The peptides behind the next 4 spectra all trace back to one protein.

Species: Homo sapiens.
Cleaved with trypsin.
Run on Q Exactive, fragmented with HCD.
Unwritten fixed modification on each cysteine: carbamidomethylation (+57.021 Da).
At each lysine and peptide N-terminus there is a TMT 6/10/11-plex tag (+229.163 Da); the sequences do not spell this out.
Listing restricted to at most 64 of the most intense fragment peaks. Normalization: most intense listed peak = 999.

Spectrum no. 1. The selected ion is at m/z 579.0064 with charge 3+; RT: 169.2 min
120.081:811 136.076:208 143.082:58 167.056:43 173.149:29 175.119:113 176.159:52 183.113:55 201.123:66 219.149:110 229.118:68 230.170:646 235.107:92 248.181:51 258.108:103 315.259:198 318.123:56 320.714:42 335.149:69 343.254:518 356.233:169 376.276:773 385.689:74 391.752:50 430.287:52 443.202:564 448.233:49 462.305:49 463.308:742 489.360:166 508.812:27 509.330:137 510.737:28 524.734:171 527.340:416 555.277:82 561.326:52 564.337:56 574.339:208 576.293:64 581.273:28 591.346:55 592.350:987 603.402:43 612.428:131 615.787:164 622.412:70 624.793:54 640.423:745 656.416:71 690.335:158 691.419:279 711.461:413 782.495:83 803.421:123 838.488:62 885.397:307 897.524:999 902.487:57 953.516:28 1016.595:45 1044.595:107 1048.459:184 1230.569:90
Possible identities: {"LPSLAADFVESK": "99%"}
Assignments: 376.28 y(1), 463.31 y(2), 592.35 y(3), 691.42 y(4), 838.49 y(5), 953.52 y(6), 343.25 b(1), 527.34 b(3), 640.42 b(4), 711.46 b(5), 782.50 b(6), 897.52 b(7), 1044.60 b(8), 574.34 y(3)-H2O, 509.33 b(3)-H2O, 622.41 b(4)-H2O, 315.26 a(1), 612.43 a(4), 1016.60 a(8), 143.08 int. AA, 183.11 int. SL-H2O, 201.12 int. SL, 229.12 int. VE, 258.11 int. AAD, 555.28 int. PSLAAD, 120.08 Imm-F, 230.17 cleaved tag

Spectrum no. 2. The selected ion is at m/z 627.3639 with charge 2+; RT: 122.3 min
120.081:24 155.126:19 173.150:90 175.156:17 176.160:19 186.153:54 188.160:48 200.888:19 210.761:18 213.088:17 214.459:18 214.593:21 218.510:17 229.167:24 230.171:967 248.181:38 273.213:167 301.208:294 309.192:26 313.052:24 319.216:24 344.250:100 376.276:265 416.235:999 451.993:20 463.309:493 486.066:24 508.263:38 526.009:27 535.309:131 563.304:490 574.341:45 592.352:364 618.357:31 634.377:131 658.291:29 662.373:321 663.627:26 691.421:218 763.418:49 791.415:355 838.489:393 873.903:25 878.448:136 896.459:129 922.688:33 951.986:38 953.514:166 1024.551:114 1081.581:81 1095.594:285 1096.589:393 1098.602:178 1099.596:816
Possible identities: {"ADFVESK": "90%"}
Assignments: 376.28 y(1), 463.31 y(2), 592.35 y(3), 691.42 y(4), 838.49 y(5), 953.51 y(6), 301.21 b(1), 416.24 b(2), 563.30 b(3), 662.37 b(4), 791.42 b(5), 878.45 b(6), 574.34 y(3)-H2O, 273.21 a(1), 535.31 a(3), 634.38 a(4), 763.42 a(5), 618.36 prec-H2O^2, 120.08 Imm-F, 230.17 cleaved tag

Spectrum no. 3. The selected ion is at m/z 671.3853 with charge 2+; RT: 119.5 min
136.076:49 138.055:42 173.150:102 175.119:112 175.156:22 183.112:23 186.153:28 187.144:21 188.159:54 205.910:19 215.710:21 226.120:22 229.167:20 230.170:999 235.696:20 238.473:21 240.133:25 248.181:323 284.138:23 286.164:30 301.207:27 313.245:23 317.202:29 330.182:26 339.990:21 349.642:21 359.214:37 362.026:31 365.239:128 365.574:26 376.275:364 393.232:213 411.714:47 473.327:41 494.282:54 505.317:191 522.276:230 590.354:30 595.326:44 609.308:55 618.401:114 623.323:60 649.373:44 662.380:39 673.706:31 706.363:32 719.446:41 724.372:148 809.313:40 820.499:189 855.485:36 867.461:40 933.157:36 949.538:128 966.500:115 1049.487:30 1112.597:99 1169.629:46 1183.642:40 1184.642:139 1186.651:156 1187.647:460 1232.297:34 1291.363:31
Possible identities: {"YETTLEK": "99%"}
Assignments: 376.28 y(1), 505.32 y(2), 618.40 y(3), 719.45 y(4), 820.50 y(5), 949.54 y(6), 393.23 b(1), 522.28 b(2), 623.32 b(3), 724.37 b(4), 966.50 b(6), 706.36 b(4)-H2O, 365.24 a(1), 494.28 a(2), 595.33 a(3), 662.38 prec-H2O^2, 136.08 Imm-Y, 230.17 cleaved tag

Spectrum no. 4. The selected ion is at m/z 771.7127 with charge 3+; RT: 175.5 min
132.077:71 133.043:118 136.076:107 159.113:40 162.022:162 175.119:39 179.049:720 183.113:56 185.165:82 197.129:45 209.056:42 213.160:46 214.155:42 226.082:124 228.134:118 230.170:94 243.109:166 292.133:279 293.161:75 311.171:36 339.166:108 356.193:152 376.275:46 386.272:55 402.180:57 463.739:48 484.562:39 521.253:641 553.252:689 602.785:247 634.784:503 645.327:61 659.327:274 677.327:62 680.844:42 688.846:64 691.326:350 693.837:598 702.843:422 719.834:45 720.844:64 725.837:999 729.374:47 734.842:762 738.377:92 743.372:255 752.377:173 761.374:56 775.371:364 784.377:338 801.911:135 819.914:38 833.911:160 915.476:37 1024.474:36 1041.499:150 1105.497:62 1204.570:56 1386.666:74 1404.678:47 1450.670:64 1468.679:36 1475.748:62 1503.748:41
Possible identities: {"RM(ox)PCAEDYLSVVLNQLC": "85%", "RMP(ox)CAEDYLSVVLNQLC": "15%"}
Assignments for the leading candidate: 179.05 y(1), 292.13 y(2), 386.27 b(1), 1105.50 b(7), 553.25 b(7)^2, 634.78 b(8)^2, 691.33 b(9)^2, 1468.68 b(10), 734.84 b(10)^2, 784.38 b(11)^2, 833.91 b(12)^2, 402.18 y(3)-H2O, 1041.50 b(7)-CH4SO, 1204.57 b(8)-CH4SO, 1404.68 b(10)-CH4SO, 1450.67 b(10)-H2O, 725.84 b(10)-H2O^2, 1503.75 b(11)-CH4SO, 775.37 b(11)-H2O^2, 185.17 int. VL-CO, 213.16 int. VL, 228.13 int. LN, 243.11 int. NQ, 356.19 int. LNQ, 133.04 Imm-C(cam), 136.08 Imm-Y, 230.17 cleaved tag

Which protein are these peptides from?
Albumin (ALB, P02768).

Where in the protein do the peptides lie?
LPSLAADFVESK (326-337), ADFVESK (331-337), YETTLEK (377-383), RMPCAEDYLSVVLNQLC (469-485).

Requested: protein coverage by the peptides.
6% of the sequence (36 out of 609 residues).